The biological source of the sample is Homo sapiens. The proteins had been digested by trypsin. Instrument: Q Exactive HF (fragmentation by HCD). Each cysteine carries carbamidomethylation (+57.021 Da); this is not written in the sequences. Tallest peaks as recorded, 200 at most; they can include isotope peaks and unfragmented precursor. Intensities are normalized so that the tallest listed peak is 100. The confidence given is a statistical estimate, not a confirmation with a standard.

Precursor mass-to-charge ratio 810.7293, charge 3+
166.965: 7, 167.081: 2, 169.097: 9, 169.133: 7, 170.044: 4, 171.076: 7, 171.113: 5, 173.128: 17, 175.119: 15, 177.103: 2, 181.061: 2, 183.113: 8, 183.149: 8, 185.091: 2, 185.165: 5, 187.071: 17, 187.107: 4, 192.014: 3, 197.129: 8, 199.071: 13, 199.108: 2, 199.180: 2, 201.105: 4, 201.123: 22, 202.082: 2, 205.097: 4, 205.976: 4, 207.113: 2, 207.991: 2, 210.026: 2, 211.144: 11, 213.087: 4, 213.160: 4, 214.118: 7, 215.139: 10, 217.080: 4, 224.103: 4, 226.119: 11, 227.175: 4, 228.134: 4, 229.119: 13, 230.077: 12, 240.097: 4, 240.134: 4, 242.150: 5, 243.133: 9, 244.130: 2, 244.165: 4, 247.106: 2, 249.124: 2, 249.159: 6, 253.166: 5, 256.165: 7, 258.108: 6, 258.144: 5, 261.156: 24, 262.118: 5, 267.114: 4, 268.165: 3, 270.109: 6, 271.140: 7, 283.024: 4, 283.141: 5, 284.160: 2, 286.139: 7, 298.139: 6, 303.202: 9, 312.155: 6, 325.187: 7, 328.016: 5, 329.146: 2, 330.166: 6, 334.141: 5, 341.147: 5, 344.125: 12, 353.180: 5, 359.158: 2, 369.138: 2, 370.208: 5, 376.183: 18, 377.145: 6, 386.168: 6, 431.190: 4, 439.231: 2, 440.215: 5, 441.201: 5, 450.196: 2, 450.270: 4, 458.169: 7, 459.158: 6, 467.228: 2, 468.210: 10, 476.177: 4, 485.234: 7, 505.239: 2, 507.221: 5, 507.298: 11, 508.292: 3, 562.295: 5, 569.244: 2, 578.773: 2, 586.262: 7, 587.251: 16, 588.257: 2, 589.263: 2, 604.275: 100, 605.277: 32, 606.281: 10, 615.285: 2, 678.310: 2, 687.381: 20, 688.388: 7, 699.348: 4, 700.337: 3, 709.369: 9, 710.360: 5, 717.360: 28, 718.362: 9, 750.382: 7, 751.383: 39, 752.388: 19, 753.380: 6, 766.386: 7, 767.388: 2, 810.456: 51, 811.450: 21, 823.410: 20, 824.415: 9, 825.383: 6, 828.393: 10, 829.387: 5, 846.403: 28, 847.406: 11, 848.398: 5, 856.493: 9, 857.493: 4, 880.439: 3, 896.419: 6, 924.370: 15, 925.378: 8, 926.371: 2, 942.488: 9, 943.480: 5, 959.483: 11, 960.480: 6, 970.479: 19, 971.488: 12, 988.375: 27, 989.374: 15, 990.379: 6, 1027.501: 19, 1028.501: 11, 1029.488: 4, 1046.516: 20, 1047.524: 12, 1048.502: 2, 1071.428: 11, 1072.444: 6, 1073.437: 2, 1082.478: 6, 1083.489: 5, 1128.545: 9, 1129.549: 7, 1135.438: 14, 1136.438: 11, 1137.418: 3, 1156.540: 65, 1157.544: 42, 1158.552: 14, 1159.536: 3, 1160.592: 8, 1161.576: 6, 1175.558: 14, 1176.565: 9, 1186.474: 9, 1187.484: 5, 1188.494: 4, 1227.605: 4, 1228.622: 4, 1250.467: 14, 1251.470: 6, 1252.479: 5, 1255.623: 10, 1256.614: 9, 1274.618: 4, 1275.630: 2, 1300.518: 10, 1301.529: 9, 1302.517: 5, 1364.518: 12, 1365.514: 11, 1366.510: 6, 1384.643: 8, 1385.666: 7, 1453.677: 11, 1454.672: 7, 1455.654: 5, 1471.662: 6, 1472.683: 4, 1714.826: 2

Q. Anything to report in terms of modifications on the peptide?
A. None.

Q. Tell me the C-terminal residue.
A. Lysine, symbol K.

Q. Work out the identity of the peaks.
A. 261.156 [y2 +NK], 376.183 [y3 +D], 507.221 [y4 +M], 604.275 [y5 +P], 717.360 [y6 +L], 846.403 [y7 +E], 959.483 [y8 +I], 1046.516 [y9 +S], 1175.558 [y10 +E], 1274.618 [y11 +V], 562.295 [b4], 709.369 [b5 +F], 766.386 [b6 +G], 823.410 [b7 +G], 970.479 [b8 +F], 1027.501 [b9 +G], 1156.540 [b10 +E], 578.773 [b10 2+], 1255.623 [b11 +V], 1384.643 [b12 +E], 244.130 [y2-NH3], 359.158 [y3-NH3], 586.262 [y5-H2O], 587.251 [y5-NH3], 699.348 [y6-H2O], 700.337 [y6-NH3], 828.393 [y7-H2O], 1029.488 [y9-NH3], 1385.666 [y12-H2O], 253.166 [b2-NH3], 1453.677 [b13-H2O], 848.398 [b15-H2O 2+], 942.488 [a8], 1128.545 [a10], 173.128 [internal SI-CO], 177.103 [internal FG-CO], 183.113 [internal SI-H2O], 183.149 [internal LP-CO], 187.071 [internal GE], 199.071 [internal ES-H2O], 201.123 [internal SI], 202.082 [internal DN-CO], 205.097 [internal FG], 211.144 [internal LP], 215.139 [internal IE-CO], 217.080 [internal ES], 229.119 [internal EV], 230.077 [internal DN], 243.133 [internal IE], 262.118 [internal FGG], 286.139 [internal GEV], 312.155 [internal ESI-H2O], 330.166 [internal ESI], 334.141 [internal FGE], 344.125 [internal PMD], 458.169 [internal PMDN], 588.257 [y5-NH3 13C], 605.277 [y5 13C], 606.281 [y5 13C2], 718.362 [y6 13C], 767.388 [b6 13C], 824.415 [b7 13C], 847.406 [y7 13C], 960.480 [y8 13C], 971.488 [b8 13C], 1028.501 [b9 13C], 1047.524 [y9 13C], 1129.549 [a10 13C], 1157.544 [b10 13C], 1158.552 [b10 13C2], 1176.565 [y10 13C], 1275.630 [y11 13C], 1454.672 [b13-H2O 13C]

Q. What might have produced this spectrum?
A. IREYFGGFGEVESIELPMDNK, 0.99

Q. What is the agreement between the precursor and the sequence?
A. Calc. m/z 810.7264, error +3.6 ppm.

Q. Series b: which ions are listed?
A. b4, b5, b6, b7, b8, b9, b10, b11 and b12.